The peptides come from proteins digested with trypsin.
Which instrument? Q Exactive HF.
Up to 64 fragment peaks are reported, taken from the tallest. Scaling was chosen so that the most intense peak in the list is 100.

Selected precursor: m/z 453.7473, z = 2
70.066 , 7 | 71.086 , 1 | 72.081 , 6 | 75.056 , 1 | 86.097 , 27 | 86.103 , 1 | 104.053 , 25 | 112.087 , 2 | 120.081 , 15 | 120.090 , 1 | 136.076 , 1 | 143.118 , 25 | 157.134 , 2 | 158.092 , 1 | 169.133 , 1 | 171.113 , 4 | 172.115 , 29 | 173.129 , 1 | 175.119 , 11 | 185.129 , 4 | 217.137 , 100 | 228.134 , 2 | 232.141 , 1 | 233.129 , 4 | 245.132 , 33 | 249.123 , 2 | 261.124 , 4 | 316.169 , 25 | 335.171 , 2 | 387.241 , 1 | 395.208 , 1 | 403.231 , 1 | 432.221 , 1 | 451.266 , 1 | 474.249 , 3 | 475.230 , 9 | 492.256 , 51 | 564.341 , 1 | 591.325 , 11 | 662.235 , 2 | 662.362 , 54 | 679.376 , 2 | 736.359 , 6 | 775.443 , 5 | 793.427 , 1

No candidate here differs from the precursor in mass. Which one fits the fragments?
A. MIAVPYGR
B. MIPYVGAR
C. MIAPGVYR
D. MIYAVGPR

Answer: A

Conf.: confident
Peak identities: 70.066 immonium P, 72.081 immonium V, 86.097 immonium L/I, 104.053 immonium M, 112.087 immonium R-NH3, 136.076 immonium Y, 143.118 AV-CO internal, 157.134 IA-CO internal, 158.092 y1-NH3+, 171.113 AV internal, 175.119 y1+, 185.129 IA internal, 217.137 a2+, 232.141 y2+, 233.129 PY-CO internal, 245.132 b2+, 261.124 PY internal, 316.169 b3+, 395.208 y3+, 474.249 y4-H2O+, 475.230 y4-NH3+, 492.256 y4+, 591.325 y5+, 662.362 y6+, 775.443 y7+